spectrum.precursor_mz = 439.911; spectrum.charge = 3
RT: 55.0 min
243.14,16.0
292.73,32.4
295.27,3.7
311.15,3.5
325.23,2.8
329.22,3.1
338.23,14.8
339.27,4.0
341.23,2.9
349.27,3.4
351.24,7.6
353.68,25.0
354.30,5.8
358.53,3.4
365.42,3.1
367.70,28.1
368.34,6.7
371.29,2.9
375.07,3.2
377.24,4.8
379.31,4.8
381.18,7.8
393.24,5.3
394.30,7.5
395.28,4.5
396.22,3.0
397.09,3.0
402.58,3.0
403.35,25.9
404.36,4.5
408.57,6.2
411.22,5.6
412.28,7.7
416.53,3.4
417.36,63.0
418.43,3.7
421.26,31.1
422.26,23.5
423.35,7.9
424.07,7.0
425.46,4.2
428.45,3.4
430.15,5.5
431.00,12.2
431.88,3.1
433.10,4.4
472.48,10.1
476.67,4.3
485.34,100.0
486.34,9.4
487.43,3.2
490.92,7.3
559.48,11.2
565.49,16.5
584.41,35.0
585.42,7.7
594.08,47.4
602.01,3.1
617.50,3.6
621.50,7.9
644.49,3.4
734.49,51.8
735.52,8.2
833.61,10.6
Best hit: SLKEYLVFYR
How sure: 0.99
Runners-up: none close
Molecular formula: C64H96N14O16
Intensity explained: 53%
Cleavages seen: 7 of 9
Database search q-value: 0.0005
Order taken from the database: S1-L2, Y9-R10
Annotated peaks:
m/z 243.14: y3^2+
m/z 292.73: y4^2+
m/z 329.22: b3
m/z 338.23: y2
m/z 349.27: y5^2+
m/z 367.70: b6^2+
m/z 417.36: b7^2+
m/z 431.00: y6^2+
m/z 485.34: y3
m/z 486.34: y3 iso1
m/z 559.48: y8^2+
m/z 584.41: y4
m/z 585.42: y4 iso1
m/z 621.50: b5
m/z 734.49: b6
m/z 735.52: b6 iso1
m/z 833.61: b7

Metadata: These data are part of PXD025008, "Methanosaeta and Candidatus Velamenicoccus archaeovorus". Sample conditions: run type: fraction series; organism: Methanosaeta and Candidatus Velamenicoccus archaeovorus (enrichment culture); material: cells; medium: methanogenic medium with limonene as carbon source; extract: 10 000 S pellet (10kS cells); fraction: gel slice 10. Protease used: trypsin. Spectra were recorded on LTQ Orbitrap Velos using CID fragmentation. Fragment masses are of low resolution, good to about 0.5 m/z.